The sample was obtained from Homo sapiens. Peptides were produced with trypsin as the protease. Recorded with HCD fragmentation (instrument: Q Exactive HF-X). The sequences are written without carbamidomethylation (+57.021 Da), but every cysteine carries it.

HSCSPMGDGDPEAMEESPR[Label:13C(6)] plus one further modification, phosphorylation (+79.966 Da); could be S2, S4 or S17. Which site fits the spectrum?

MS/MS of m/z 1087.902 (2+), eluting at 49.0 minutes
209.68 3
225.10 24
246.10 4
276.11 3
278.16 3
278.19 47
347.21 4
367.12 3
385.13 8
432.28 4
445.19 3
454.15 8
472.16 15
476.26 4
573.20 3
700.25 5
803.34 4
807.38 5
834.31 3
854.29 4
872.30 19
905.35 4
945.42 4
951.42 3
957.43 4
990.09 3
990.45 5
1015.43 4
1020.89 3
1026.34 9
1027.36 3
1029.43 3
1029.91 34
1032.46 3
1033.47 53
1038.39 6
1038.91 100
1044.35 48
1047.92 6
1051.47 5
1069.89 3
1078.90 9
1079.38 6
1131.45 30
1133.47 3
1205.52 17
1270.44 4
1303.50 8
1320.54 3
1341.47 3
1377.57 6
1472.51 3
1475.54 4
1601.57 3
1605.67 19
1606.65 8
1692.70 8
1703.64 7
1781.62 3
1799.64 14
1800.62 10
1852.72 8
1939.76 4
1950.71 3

Checked against b8 at 872.30, b10 at 1044.35 and y9 at 1131.45: S17 fits, no fit for S4. Evidence: b2 at 225.10, b10 at 1044.35 and y9 at 1131.45. Fits S17. Does not fit S2. The site of modification is S17; the peptide is HSCSPMGDGDPEAMEES[Phospho]PR[Label:13C(6)].

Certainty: secure, 99%
Peak assignments: p-H3PO4^2 at 1038.91, y9-H3PO4 at 1033.47, b10 at 1044.35, y2 at 278.19, y9 at 1131.45, b2 at 225.10, y15-H3PO4 at 1605.67, b8 at 872.30, y11-H3PO4 at 1205.52, b4 at 472.16, b17-H3PO4 at 1799.64, p-H2O^2 at 1078.90, b10-H2O at 1026.34, y11 at 1303.50, b4-H2O at 454.15, b3 at 385.13, y17-H3PO4 at 1852.72, y16-H3PO4 at 1692.70, y15 at 1703.64, y13-H3PO4 at 1377.57, p-NH3^2 at 1079.38, b6 at 700.25, y7-H3PO4 at 807.38, y18-H3PO4 at 1939.76, y4-H3PO4 at 476.26, y13 at 1475.54, y15-H3PO4^2 at 803.34, b12 at 1270.44, y7 at 905.35, y3-H3PO4 at 347.21, b8-H2O at 854.29, b14 at 1472.51, b13 at 1341.47, b15 at 1601.57, int PMGDGD at 573.20, y12-H3PO4 at 1320.54, y3 at 445.19, b3-H2O at 367.12, y17 at 1950.71, y6 at 834.31